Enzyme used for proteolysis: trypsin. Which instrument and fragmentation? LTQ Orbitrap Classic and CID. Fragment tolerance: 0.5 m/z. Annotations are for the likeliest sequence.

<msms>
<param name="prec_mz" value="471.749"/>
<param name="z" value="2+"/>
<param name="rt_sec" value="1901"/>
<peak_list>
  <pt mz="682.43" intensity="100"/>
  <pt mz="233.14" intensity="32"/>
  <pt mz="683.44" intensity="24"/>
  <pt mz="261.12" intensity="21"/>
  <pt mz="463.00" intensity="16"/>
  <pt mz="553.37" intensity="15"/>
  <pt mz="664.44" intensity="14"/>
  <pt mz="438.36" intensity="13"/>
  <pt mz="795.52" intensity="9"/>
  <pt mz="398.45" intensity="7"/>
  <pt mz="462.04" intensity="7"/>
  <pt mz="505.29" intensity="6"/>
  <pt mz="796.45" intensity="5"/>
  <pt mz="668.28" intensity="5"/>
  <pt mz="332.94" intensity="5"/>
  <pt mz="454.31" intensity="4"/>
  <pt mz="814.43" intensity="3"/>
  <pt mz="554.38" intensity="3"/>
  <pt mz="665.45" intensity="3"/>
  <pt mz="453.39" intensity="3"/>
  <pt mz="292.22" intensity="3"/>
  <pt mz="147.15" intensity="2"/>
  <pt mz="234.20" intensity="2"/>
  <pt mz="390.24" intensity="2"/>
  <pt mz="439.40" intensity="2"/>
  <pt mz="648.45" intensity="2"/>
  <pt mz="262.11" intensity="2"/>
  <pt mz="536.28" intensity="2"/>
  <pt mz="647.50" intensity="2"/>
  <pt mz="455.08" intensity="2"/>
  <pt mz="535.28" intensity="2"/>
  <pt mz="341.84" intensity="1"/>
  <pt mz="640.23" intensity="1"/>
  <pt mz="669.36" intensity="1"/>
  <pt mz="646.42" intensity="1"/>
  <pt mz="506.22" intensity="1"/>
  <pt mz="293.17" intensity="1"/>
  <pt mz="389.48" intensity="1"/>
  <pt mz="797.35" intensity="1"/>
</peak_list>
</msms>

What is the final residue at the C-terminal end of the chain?
K, lysine.

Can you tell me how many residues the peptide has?
The peptide has 7 residues.

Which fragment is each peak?
ion	m/z
y1 +K	147.15
y3 +YK	438.36
y4 +D	553.37
y5 +E	682.43
y6 +L	795.52
y6^2+	398.45
b2 +FL	261.12
b3 +E	390.24
b4 +D	505.29
b5 +Y	668.28
b6 +K	796.45
y5-H2O	664.44
a2	233.14
parent-H2O^2+	463.00
y3 13C	439.40
b4 13C	506.22
y4 13C	554.38
b5 13C	669.36
y5 13C	683.44
b6 13C	797.35

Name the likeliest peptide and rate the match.
FLEDYKK
Chance of being right: 99%

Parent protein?
Probable transaldolase (tal, Q8A767), residues 209 to 215.

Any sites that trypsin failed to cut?
1 skipped, after K6.

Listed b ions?
b2, b3, b4, b5 and b6.